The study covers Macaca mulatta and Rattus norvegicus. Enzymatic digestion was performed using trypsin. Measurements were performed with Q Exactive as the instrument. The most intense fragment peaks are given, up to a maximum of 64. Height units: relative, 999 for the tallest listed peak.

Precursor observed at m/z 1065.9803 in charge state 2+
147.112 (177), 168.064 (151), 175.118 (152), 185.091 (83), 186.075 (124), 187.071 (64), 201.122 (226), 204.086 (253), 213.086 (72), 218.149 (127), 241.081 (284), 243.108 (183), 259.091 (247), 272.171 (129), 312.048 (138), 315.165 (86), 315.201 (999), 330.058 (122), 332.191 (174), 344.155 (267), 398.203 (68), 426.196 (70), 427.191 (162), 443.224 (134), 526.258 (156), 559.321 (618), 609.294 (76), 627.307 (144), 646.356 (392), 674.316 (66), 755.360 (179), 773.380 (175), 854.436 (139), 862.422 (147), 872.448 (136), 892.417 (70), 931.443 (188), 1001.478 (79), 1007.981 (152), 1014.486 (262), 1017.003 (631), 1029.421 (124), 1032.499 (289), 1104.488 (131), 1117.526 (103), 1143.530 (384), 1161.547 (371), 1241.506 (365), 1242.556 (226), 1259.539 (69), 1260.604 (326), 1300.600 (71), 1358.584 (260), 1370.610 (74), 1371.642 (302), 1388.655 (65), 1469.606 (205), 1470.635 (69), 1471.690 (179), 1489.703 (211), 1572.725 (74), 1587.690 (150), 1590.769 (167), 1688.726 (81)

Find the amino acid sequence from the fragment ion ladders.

Charge 2+ and m/z 1065.9803 put the neutral mass of the precursor at 2129.946 Da.

y ladder, starting at 19.018 for water plus a proton, read from the C-terminus:
y1 147.112: +128.094 = K
y2 218.149: +71.037 = A
y3 315.201: +97.052 = P
y5 559.321: +244.120 = a gap that fits F + P, or L/I + M (order open)
y6 646.356: +87.035 = S
y8 862.422: +216.066 = a gap that fits D + T, or E + S (order open)
y9 1029.421: +166.999 = S(+79.97)
y(n) 1358.584: +329.163 = residues left unassigned
y(n) 1587.690: +229.106 = a gap that fits Q + T (order open)
y(n) 1688.726: +101.036 = T
MH+ - last y ion: 442.23 = residues left unassigned

b fragments, read from the N-terminus, starting with one proton (1.007):
b2 201.122: +200.115 = a gap that fits L/I + S, or T + V (order open)
b(n) 315.165: +114.043 = perhaps N, or G + G
b(n) 443.224: +128.059 = Q
b(n) 773.380: +330.156 = residues left unassigned
b(n) 872.448: +99.068 = V
b(n) 1001.478: +129.030 = E

Across the two ladders, b 1001.478 to the complement of y 1029.421: 101.06 = T

So far the sequence reads [gap 200.115][gap 114.043]QT[gap 229.106]VETS[Phospho][gap 216.066]S[gap 244.120]PAK, with masses in place of the unread parts.

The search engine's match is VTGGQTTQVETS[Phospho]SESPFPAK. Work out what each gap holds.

200.115 Da is VT, whose residues add up to 200.116.
114.043 Da is GG, whose residues add up to 114.043.
229.106 Da is TQ, whose residues add up to 229.106.
216.066 Da is SE, whose residues add up to 216.075.
244.120 Da is PF, whose residues add up to 244.121.
Peptide mass: 2129.952 Da (calculated).

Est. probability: 0.95
Peaks accounted for:
m/z 147.11: y1
m/z 185.09: internal-SP
m/z 201.12: b2
m/z 218.15: y2
m/z 243.11: internal-GGQ
m/z 315.17: b4
m/z 315.20: y3
m/z 344.16: internal-TGGQ
m/z 426.20: b5-NH3
m/z 443.22: b5
m/z 526.26: b6-H2O
m/z 559.32: y5
m/z 627.31: b7-H2O
m/z 646.36: y6
m/z 755.36: b8-H2O
m/z 773.38: b8
m/z 854.44: b9-H2O
m/z 862.42: y8
m/z 872.45: b9
m/z 931.44: y9-H3PO4
m/z 1001.48: b10
m/z 1017.00: precursor-H3PO4++
m/z 1029.42: y9
m/z 1032.50: y10-H3PO4
m/z 1161.55: y11-H3PO4
m/z 1241.51: y11-H2O
m/z 1259.54: y11
m/z 1260.60: y12-H3PO4
m/z 1358.58: y12
m/z 1388.66: y13-H3PO4
m/z 1469.61: y13-NH3
m/z 1489.70: y14-H3PO4
m/z 1587.69: y14
m/z 1590.77: y15-H3PO4
m/z 1688.73: y15